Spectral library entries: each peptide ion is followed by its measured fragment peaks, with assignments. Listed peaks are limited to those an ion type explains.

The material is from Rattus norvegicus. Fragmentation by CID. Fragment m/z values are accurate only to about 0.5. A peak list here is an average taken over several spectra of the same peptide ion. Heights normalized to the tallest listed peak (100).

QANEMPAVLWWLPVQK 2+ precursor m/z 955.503
147.1 (2) y1
172.1 (2) a2
182.1 (3) b2-H2O
200.1 (4) b2
257.2 (5) y2-H2O
258.2 (7) y2-NH3
275.2 (7) y2
297.1 (18) b3-NH3
357.2 (8) y3-NH3
415.2 (4) a4
426.2 (39) b4-NH3
443.2 (19) b4
454.2 (6) y4-NH3
471.3 (100) y4
546.3 (2) a5
567.4 (15) y5-NH3
574.2 (13) b5
584.4 (30) y5
753.4 (17) y6-NH3
770.5 (25) y6
1336.9 (92) y11
Probability correct: 99%

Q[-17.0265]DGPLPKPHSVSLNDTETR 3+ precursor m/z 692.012
175.1 (2) y1
276.2 (13) y2
353.1 (13) a4
363.1 (2) b4-H2O
381.2 (12) b4
466.3 (34) a5
477.3 (25) b9^2+ or b5-NH3
494.3 (10) b5
506.3 (23) y4
511.8 (31) b10-H2O^2+
520.8 (43) b10^2+
561.3 (21) y10^2+ or b11-H2O^2+
570.4 (12) b11^2+
604.9 (24) b12-H2O^2+
613.9 (20) b12^2+
621.4 (17) y5
629.8 (5) y11^2+
661.4 (13) b13-H2O^2+
669.4 (8) y12-H2O^2+
678.4 (35) y12^2+
727.4 (10) b14^2+
735.4 (52) y6
742.5 (8) y13^2+
791.0 (85) y14^2+
816.5 (5) b8
848.5 (25) y7
917.5 (6) y8-H2O
935.5 (100) y8
953.6 (13) b9
1034.6 (23) y9
1355.8 (12) y12
Probability correct: 99%